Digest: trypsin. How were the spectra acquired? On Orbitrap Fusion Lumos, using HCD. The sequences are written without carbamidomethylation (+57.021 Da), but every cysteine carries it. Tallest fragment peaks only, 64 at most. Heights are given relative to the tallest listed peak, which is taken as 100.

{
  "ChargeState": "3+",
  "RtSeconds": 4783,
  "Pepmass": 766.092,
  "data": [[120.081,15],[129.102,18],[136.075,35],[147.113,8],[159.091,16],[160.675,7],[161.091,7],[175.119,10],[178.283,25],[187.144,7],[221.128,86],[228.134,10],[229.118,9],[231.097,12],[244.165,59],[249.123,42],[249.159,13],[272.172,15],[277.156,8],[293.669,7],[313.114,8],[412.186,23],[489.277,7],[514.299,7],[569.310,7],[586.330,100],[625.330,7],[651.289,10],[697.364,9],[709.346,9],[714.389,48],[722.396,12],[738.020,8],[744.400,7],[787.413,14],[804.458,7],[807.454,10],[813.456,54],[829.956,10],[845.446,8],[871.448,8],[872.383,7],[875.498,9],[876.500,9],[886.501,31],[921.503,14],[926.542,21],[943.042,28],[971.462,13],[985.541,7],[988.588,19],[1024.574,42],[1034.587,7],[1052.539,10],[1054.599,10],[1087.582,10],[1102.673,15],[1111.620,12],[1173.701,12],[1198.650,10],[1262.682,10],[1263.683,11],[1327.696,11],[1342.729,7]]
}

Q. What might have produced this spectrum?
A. TFYIIEREPLINTYISVPK
Confidence: almost certain, 99%

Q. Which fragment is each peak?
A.
* 147.113 = y1
* 244.165 = y2
* 807.454 = y7
* 921.503 = y8
* 1034.587 = y9
* 829.956 = y14 2+
* 886.501 = y15 2+
* 943.042 = y16 2+
* 1024.574 = y17 2+
* 249.123 = b2
* 412.186 = b3
* 1052.539 = b8
* 1262.682 = b10
* 129.102 = y1-H2O
* 787.413 = b13-NH3 2+
* 221.128 = a2
* 228.134 = internal IN
* 249.159 = internal YI-CO
* 277.156 = internal YI
* 120.081 = imm. F
* 136.075 = imm. Y
* 1263.683 = b10 M+1

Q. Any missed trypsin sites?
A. 1, located after R7.

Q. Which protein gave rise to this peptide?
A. Trafficking protein particle complex subunit 5 (TRAPPC5, Q8IUR0), residues 114 to 132.

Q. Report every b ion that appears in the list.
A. b2, b3, b8 and b10.

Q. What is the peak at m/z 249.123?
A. That peak, m/z 249.123, is b2: the first 2 residues (TF), charge 1+.